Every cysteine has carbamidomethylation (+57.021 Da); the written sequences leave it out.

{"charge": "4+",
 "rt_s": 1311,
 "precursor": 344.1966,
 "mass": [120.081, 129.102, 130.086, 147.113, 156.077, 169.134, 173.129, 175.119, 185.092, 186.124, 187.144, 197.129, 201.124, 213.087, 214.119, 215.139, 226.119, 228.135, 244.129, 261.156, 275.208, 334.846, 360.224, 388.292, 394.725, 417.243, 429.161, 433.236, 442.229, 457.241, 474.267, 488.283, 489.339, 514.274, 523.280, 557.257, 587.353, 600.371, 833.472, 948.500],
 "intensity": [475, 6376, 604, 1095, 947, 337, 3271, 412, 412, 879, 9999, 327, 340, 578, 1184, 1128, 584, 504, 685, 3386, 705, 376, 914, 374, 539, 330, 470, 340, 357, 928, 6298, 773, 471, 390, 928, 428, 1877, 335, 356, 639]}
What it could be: {"SIKPDTDQTLKK": "99%"}
Protein: Zinc finger protein ubi-d4 (DPF2, Q92785) | Protein positions: 97-108 | Species: Homo sapiens | Observed mass: 1372.757 Da | Order not fixed by the main ion series: S1-I2, T6-Q8
Peaks accounted for: 147.113 [y1], 275.208 [y2], 388.292 [y3], 489.339 [y4], 833.472 [y7], 417.243 [y7²⁺], 948.500 [y8], 523.280 [y9²⁺], 201.124 [b2], 129.102 [y1-H2O], 130.086 [y1-NH3], 600.371 [y5-NH3], 514.274 [y9-H2O²⁺], 173.129 [a2]

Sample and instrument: The sample under study is from Homo sapiens. MS/MS fragmentation: HCD.